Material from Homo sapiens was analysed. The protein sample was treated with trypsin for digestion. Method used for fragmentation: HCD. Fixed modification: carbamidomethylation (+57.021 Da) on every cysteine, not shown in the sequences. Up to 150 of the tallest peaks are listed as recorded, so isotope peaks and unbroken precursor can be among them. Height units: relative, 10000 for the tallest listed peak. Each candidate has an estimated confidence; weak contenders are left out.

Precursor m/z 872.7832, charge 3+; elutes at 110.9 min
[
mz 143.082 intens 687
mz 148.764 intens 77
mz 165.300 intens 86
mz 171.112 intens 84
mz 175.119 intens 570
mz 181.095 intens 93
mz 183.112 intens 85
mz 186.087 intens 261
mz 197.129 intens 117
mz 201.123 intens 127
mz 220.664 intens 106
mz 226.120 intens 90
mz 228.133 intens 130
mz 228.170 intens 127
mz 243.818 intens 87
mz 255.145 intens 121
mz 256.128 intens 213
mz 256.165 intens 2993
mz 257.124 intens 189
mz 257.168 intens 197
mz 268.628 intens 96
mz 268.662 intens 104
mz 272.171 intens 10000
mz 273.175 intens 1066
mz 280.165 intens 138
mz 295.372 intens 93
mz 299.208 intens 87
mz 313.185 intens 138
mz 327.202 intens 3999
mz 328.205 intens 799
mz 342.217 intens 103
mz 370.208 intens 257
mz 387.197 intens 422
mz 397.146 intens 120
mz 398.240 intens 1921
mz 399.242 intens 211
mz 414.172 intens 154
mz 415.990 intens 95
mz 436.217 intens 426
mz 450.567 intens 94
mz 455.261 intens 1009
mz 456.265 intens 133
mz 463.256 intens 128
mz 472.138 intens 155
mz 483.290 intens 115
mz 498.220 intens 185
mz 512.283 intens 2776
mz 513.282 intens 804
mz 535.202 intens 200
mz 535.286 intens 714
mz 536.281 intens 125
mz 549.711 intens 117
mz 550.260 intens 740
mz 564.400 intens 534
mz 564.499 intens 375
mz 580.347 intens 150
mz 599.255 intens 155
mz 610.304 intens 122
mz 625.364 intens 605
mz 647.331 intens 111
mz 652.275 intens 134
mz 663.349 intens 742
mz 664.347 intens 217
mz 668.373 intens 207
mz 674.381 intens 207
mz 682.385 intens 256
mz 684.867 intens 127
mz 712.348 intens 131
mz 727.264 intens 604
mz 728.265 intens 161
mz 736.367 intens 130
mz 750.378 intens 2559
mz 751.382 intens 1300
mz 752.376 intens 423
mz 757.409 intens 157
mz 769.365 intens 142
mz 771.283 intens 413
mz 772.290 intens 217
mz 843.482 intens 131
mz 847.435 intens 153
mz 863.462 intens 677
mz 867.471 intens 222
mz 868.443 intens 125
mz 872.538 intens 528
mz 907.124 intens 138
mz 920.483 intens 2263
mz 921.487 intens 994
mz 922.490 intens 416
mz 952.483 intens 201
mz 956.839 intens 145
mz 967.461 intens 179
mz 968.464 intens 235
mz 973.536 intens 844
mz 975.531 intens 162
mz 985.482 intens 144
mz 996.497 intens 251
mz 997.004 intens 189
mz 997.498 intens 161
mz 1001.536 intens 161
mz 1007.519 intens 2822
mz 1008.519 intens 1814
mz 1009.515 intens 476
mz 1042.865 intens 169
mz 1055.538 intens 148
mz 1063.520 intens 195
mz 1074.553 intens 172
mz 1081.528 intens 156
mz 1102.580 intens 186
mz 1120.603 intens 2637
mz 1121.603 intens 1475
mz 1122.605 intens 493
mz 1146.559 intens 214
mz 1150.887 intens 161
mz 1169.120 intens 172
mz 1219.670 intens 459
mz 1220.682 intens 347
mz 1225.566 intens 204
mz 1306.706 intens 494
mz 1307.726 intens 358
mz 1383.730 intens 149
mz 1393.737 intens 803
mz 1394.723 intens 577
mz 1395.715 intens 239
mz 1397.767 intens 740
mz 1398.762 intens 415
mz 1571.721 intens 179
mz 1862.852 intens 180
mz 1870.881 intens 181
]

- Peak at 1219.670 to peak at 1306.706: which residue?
  A gap of 87.036 fits serine (S), residue mass 87.032.

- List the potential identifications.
  [+43.0058]-VLAAGGLGQGGGGGQSSVLSGISLYDPR
Estimated probability: 0.99

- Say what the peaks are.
  y(2) (272.171) | b(3) (327.202) | b(2) (256.165) | y(9) (1007.519) | b(6) (512.283) | y(10) (1120.603) | y(6) (750.378) | y(8) (920.483) | b(4) (398.240) | y(9) M+1 (1008.519) | y(10) M+1 (1121.603) | y(6) M+1 (751.382) | y(2) M+1 (273.175) | b(5) (455.261) | y(8) M+1 (921.487) | b(6) M+1 (513.282) | y(13) (1393.737) | b(3) M+1 (328.205) | y(5) (663.349) | y(4) (550.260) | b(1) (143.082) | y(7) (863.462) | b(7) (625.364) | y(1) (175.119) | y(12) (1306.706) | y(10) M+2 (1122.605) | y(9) M+2 (1009.515) | y(11) (1219.670) | y(3) (387.197) | y(8) M+2 (922.490) | y(11) M+1 (1220.682) | int. GQ (186.087) | b(8) (682.385) | y(21)^2 (996.497) | b(10) (867.471) | y(5) M+1 (664.347) | b(4) M+1 (399.242) | b(2) M+1 (257.168) | int. AAGG (257.124) | y(21)^2 M+1 (997.004) | y(10)-H2O (1102.580) | y(21)^2 M+2 (997.498) | int. LAAG (313.185) | b(5) M+1 (456.265) | int. GGL (228.133) | a(2) (228.170) | int. LS (201.123) | y(2)-NH3 (255.145) | a(3) (299.208) | int. LS-H2O (183.112) | int. GL (171.112)

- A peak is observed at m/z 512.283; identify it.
  Peak at m/z 512.283, assigned b(6): the first 6 residues (VLAAGG), charge 1+.